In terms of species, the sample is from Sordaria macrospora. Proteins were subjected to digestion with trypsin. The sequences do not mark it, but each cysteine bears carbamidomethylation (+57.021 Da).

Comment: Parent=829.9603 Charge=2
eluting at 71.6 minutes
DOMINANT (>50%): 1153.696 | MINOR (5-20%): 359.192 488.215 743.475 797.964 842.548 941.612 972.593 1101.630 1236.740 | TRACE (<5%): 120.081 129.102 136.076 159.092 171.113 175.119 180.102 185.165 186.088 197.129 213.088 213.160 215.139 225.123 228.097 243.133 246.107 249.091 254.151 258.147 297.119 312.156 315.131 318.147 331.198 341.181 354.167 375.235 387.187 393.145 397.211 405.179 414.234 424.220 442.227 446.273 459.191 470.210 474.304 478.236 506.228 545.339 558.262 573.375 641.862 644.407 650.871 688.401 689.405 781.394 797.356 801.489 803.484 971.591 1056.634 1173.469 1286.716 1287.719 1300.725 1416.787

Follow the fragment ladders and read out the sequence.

Precursor: m/z 829.9603; charge: 2+; neutral mass: 1657.906 Da.

With water plus a proton (19.018) as the starting point, the y ladder from the C-terminus reads:
y1 175.119: +156.101 = R
y3 375.235: +200.116 = a gap consistent with L/I + S, or T + V
y4 446.273: +71.038 = A
y5 545.339: +99.066 = V
y6 644.407: +99.068 = V
y7 743.475: +99.068 = V
y8 842.548: +99.073 = V
y9 941.612: +99.064 = V
y10 1056.634: +115.022 = D
y11 1153.696: +97.062 = P
y12 1300.725: +147.029 = M(+15.99)
From: last y ion; to: whole peptide (MH+); difference: 358.19 = an unread stretch

b series, read from the N-terminus, starting from a proton (1.007):
b? 246.107: +245.100 = a gap consistent with M + N
b? 359.192: +113.085 = L/I
b? 506.228: +147.036 = M(+15.99)

Sequence with mass gaps: [245.100 Da]LM[+15.9949]PDVVVVVA[200.116 Da]R. Each L may be isoleucine.

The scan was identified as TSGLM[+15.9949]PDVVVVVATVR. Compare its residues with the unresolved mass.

245.100: TSG, 245.101 by calculation
200.116: TV, 200.116 by calculation
Peptide mass: 1657.907 Da (calculated).

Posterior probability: 99%
Ions assigned: [(175.119, "y1"), (375.235, "y3"), (446.273, "y4"), (545.339, "y5"), (644.407, "y6"), (743.475, "y7"), (842.548, "y8"), (941.612, "y9"), (1056.634, "y10"), (1153.696, "y11"), (1300.725, "y12"), (650.871, "y12++"), (246.107, "b3"), (359.192, "b4"), (506.228, "b5"), (641.862, "y12-H2O++"), (228.097, "b3-H2O"), (341.181, "b4-H2O"), (442.227, "b5-CH4SO"), (488.215, "b5-H2O"), (331.198, "a4"), (797.964, "p-CH4SO++"), (171.113, "int. GL"), (213.088, "int. PD"), (258.147, "int. SGL"), (312.156, "int. PDV"), (318.147, "int. GLM[+15.9949]"), (405.179, "int. SGLM[+15.9949]"), (459.191, "int. M[+15.9949]PDV")]